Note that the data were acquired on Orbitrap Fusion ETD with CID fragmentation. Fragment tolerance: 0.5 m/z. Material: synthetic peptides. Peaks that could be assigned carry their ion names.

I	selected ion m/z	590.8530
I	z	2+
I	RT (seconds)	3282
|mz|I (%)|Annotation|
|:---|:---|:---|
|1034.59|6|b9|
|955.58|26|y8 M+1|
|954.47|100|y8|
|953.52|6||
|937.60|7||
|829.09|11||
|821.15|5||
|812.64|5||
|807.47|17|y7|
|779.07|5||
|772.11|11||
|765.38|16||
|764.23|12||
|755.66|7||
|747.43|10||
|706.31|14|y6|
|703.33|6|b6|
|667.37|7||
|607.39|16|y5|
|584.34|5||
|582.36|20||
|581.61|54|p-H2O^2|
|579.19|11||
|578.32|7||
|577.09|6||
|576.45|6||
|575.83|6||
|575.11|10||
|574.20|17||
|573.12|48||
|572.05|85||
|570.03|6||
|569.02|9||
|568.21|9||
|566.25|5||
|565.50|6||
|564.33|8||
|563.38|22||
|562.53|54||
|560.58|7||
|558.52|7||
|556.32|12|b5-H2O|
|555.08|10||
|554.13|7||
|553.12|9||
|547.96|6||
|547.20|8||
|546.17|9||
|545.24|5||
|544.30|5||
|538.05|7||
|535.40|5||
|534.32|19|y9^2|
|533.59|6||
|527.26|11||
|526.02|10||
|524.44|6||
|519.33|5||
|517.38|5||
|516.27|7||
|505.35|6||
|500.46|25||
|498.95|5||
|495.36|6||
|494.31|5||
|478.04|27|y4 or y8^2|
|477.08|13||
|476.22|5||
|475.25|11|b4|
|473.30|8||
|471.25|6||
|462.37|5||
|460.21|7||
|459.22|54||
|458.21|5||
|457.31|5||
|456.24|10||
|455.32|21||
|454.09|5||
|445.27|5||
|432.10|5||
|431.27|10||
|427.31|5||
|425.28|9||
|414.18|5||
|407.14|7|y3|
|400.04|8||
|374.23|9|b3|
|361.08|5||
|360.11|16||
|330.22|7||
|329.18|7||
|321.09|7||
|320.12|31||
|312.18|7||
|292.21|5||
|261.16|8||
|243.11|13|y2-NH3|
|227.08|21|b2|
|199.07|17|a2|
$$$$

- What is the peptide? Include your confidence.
  IIFTVEAFLK - 99%